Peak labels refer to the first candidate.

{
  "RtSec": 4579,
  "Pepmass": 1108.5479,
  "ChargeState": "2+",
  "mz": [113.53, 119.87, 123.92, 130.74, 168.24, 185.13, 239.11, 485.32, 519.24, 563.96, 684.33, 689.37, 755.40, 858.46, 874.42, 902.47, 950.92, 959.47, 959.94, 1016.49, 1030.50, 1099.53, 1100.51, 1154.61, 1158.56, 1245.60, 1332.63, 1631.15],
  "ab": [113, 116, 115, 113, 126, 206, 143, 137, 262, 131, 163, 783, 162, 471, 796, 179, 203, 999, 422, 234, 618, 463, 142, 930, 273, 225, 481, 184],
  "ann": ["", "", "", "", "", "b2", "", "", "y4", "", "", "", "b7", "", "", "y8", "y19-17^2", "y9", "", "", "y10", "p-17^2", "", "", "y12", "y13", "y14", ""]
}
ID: LALSQNQQSSGAAGPTGKNEEK selected as M+1
Estimated confidence: likely
Other possibilities: LALSQNQQ[Deamidated]SSGAAGPTGKNEEK (long shot)
A deamidated peptide is hard to tell from a heavier isotope of the unmodified one.
Source protein: Luc7-like protein 3 (LUC7L3, O95232) | Position in protein: 107-128 | Taxon: Homo sapiens | Observed mass: 2215.081 Da (M+1 peak)

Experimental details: Sample origin: Homo sapiens. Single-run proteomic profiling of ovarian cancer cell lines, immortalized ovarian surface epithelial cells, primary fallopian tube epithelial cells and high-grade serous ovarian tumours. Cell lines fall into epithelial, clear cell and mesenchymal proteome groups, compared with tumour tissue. The sample: material: cell line; strain: PEO4. Cleavage enzyme: trypsin. Precursor fragmentation: HCD.